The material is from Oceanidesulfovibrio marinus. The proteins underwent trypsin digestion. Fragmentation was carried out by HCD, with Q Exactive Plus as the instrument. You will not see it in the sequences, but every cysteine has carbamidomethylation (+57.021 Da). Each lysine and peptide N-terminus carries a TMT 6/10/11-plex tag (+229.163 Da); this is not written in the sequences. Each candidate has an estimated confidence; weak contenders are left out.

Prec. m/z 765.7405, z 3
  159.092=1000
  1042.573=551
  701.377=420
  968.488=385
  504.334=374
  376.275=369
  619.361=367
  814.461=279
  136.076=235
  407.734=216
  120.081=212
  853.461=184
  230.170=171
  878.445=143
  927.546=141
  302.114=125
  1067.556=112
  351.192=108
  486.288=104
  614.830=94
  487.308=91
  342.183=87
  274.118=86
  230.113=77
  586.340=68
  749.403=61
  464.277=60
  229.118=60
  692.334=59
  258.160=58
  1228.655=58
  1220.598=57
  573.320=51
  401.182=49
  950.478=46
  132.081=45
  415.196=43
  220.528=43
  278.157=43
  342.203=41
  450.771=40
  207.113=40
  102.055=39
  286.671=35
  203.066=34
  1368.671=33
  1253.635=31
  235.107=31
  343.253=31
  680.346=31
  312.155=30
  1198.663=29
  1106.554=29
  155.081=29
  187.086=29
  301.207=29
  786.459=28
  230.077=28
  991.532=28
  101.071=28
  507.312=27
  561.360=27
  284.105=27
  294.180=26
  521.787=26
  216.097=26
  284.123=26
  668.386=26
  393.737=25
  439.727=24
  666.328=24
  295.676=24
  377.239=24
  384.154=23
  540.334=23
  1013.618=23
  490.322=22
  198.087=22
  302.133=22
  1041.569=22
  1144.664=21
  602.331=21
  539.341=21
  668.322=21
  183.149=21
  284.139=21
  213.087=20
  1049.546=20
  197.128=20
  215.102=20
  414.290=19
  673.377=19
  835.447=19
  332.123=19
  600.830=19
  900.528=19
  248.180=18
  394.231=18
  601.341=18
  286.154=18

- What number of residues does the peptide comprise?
  Length: 16 residues.

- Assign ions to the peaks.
  376.275 → y1
504.334 → y2
619.361 → y3
853.461 → y5
968.488 → y6
1067.556 → y7
1253.635 → y8
1368.671 → y9
301.207 → b1
486.288 → b3
573.320 → b4
701.377 → b5
814.461 → b6
927.546 → b7
1042.573 → b8
1228.655 → b9
487.308 → y2-NH3
602.331 → y3-NH3
749.403 → y4-NH3
835.447 → y5-H2O
950.478 → y6-H2O
1049.546 → y7-H2O
198.087 → internal-QS-H2O
203.066 → internal-DS
207.113 → internal-SF-CO
215.102 → internal-VD
216.097 → internal-QS
229.118 → internal-LD
235.107 → internal-SF
258.160 → internal-WV-CO
274.118 → internal-DW-CO
284.123 → internal-VDS-H2O
286.154 → internal-WV
302.114 → internal-DW
302.133 → internal-VDS
342.203 → internal-ILD
401.182 → internal-DWV
415.196 → internal-LDW
101.071 → Q immonium
120.081 → F immonium
159.092 → W immonium
230.170 → tag ion

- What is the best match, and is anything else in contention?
  AGQSQILDWVDSFDQK
Conf.: 99%
Other possibilities: n/a

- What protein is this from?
  MBL fold metallo-hydrolase (DQK91_08175, A0A6P1ZHB3), residues 419 to 434.

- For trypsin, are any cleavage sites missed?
  No site was missed.